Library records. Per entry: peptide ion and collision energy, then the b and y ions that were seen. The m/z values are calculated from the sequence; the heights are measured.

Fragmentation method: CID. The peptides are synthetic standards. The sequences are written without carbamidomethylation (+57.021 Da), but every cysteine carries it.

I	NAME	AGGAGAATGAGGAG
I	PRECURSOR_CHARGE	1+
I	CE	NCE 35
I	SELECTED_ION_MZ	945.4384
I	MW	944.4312
MZ,abundance,ion
456.220,34,b7+
490.226,288,y7+
557.268,119,b8+
561.263,186,y8+
614.289,135,b9+
632.300,51,y9+
685.326,305,b10+
689.321,135,y10+
742.348,169,b11+
760.358,51,y11+
799.369,271,b12+
817.380,220,y12+
870.406,999,b13+
END

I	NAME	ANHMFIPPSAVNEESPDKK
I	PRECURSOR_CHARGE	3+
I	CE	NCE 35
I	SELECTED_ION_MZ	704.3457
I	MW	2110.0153
MZ,abundance,ion
244.147,51,y4++
275.208,271,y2+
323.146,169,b3+
390.235,34,y3+
406.200,17,b7++
416.706,34,y7++
454.187,169,b4+
454.726,17,b8++
473.727,102,y8++
487.287,119,y4+
498.242,34,b9++
523.262,102,y9++
533.761,135,b10++
558.780,102,y10++
574.320,220,y5+
583.295,51,b11++
601.255,237,b5+
602.296,85,y11++
640.316,169,b12++
650.823,169,y12++
699.349,34,y13++
714.339,440,b6+
755.891,423,y14++
769.359,51,b14++
811.392,51,b7+
812.875,102,b15++
829.425,999,y15++
832.405,135,y7+
861.401,34,b16++
894.945,745,y16++
918.915,305,b17++
946.448,271,y8+
963.475,135,y17++
982.962,68,b18++
1045.516,68,y9+
1066.514,85,b10+
1116.553,34,y10+
1165.582,51,b11+
1203.585,34,y11+
1300.638,51,y12+
1397.691,68,y13+
END

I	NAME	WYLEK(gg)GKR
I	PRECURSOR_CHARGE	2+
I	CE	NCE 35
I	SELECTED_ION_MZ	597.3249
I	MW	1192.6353
MZ,abundance,ion
175.119,60,y1+
301.690,30,y4++
303.214,30,y2+
350.150,260,b2+
360.235,220,y3+
366.212,20,y5++
417.711,30,b5++
422.754,380,y6++
446.222,20,b6++
463.234,90,b3+
504.285,280,y7++
510.269,30,b7++
602.373,180,y4+
731.416,430,y5+
834.414,100,b5+
844.500,999,y6+
891.436,30,b6+
1007.563,100,y7+
1019.531,140,b7+
END

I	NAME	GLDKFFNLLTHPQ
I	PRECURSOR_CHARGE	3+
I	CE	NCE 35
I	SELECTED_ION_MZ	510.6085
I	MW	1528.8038
MZ,abundance,ion
171.113,40,b2+
244.129,100,y2+
286.140,10,b3+
298.164,100,y5++
354.689,60,b6++
381.188,60,y3+
411.711,170,b7++
414.235,50,b4+
468.253,460,b8++
482.236,999,y4+
485.261,40,y8++
524.795,140,b9++
561.303,20,b5+
575.319,60,b10++
595.320,569,y5+
622.843,30,y10++
643.848,90,b11++
680.356,679,y11++
692.375,80,b12++
708.372,110,b6+
822.414,150,b7+
935.499,200,b8+
END

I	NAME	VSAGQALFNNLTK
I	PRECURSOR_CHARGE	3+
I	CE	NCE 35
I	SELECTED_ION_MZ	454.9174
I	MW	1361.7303
MZ,abundance,ion
147.113,30,y1+
187.108,170,b2+
248.160,30,y2+
258.145,20,b3+
295.169,20,y5++
315.166,30,b4+
361.245,40,y3+
368.703,290,y6++
425.245,170,y7++
443.225,809,b5+
475.287,40,y4+
514.262,999,b6+
524.793,10,y9++
553.304,40,y10++
589.330,639,y5+
627.346,320,b7+
632.338,180,y12++
736.399,889,y6+
774.414,30,b8+
849.483,50,y7+
END

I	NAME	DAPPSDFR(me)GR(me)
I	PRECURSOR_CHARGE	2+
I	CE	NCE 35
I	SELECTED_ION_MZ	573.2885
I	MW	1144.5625
MZ,abundance,ion
431.730,30,y7++
480.257,200,y8++
515.775,999,y9++
563.341,70,y4+
862.453,20,y7+
END

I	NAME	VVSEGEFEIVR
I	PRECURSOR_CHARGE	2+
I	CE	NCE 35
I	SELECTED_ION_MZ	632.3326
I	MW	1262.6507
MZ,abundance,ion
199.144,110,b2+
274.187,70,y2+
286.176,40,b3+
387.271,110,y3+
415.219,60,b4+
425.227,20,y7++
472.240,30,b5+
489.748,20,y8++
516.314,120,y4+
533.264,330,y9++
582.798,100,y10++
601.283,120,b6+
663.382,200,y5+
748.351,40,b7+
792.425,130,y6+
849.446,370,y7+
877.394,50,b8+
978.489,110,y8+
990.478,60,b9+
1065.521,999,y9+
1089.546,50,b10+
1164.589,10,y10+
END

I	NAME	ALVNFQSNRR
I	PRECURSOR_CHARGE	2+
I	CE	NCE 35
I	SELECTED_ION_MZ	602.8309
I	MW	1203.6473
MZ,abundance,ion
175.119,214,y1+
185.128,357,b2+
284.197,143,b3+
331.220,71,y2+
398.240,143,b4+
404.215,285,y6++
445.263,71,y3+
461.236,428,y7++
510.770,571,y8++
515.775,999,b9++
532.295,143,y4+
545.308,285,b5+
567.312,214,y9++
660.354,71,y5+
807.422,143,y6+
921.465,143,y7+
1030.543,714,b9+
END

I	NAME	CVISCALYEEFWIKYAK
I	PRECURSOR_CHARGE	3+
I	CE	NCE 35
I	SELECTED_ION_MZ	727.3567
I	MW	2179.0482
MZ,abundance,ion
260.106,50,b2+
373.190,20,b3+
381.213,20,y3+
688.848,20,y10++
745.390,20,y11++
780.909,30,y12++
808.472,10,y6+
860.924,80,y13++
904.440,410,y14++
960.982,999,y15++
1010.516,20,y16++
END

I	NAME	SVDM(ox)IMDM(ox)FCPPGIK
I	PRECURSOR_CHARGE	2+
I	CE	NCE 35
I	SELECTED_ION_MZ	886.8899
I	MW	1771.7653
MZ,abundance,ion
317.218,20,y3+
414.271,90,y4+
449.170,30,b4+
511.324,999,y5+
562.254,60,b5+
606.267,30,y10++
671.354,230,y6+
693.295,40,b6+
736.326,60,y12++
793.840,170,y13++
808.322,70,b7+
818.423,270,y7+
955.357,50,b8+
965.458,90,y8+
1080.485,280,y9+
1102.425,100,b9+
1211.526,340,y10+
1262.456,719,b10+
1324.610,100,y11+
1359.509,40,b11+
1513.583,20,b13+
1626.667,140,b14+
END

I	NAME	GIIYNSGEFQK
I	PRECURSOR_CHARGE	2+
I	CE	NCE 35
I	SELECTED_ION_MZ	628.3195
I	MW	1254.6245
MZ,abundance,ion
275.171,70,y2+
284.197,330,b3+
304.656,10,y5++
405.193,20,y7++
422.240,390,y3+
447.260,160,b4+
486.725,60,y8++
543.267,739,y9++
551.282,90,y4+
561.303,140,b5+
599.809,40,y10++
608.304,320,y5+
648.335,140,b6+
695.336,460,y6+
705.357,30,b7+
809.379,699,y7+
834.399,190,b8+
972.442,999,y8+
981.468,120,b9+
1085.526,220,y9+
1109.526,220,b10+
END